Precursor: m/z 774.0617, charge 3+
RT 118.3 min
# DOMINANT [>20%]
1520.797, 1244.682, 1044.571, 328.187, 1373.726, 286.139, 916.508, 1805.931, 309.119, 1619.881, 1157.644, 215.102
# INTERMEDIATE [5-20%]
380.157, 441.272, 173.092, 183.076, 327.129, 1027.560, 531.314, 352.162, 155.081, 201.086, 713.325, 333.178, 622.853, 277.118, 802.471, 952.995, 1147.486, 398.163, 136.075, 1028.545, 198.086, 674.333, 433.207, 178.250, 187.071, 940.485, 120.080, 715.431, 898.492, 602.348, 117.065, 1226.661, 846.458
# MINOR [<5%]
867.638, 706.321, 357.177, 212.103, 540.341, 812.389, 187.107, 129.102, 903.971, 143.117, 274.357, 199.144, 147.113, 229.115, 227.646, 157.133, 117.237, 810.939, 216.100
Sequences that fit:
#1 EAGSAVDAVFESIQNSLAK[+70.0419]GEK, 45%
Neutral mass: 2319.163 Da
What each peak is: 1520.797 y13, 1244.682 y11, 1044.571 y9, 1373.726 y12, 286.139 internal AVD, 916.508 y8, 1805.931 y16, 1619.881 y14, 1157.644 y10, 215.102 internal VD, 173.092 a2, 183.076 b2-H2O, 327.129 b4-H2O, 531.314 y4, 201.086 b2, 333.178 y3, 622.853 y11^2+, 277.118 internal FE, 802.471 y7, 952.995 y17^2+, 398.163 b5-H2O, 198.086 internal AGS-H2O, 433.207 internal DAVF, 187.071 internal DA, 120.080 imm. F, 715.431 y6, 898.492 y8-H2O, 602.348 y5, 1226.661 y11-H2O, 357.177 internal AVDA, 187.107 internal VD-CO, 129.102 y1-H2O, 147.113 y1, 216.100 internal AGS

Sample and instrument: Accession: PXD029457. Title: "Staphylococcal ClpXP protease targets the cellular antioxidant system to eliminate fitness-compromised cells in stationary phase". The analysed material came from Staphylococcus aureus. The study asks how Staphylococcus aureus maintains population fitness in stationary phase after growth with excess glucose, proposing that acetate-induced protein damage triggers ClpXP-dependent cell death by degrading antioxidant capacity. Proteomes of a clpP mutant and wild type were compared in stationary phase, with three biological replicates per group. Peptides were produced with trypsin as the protease. Instrument = Orbitrap Fusion Lumos.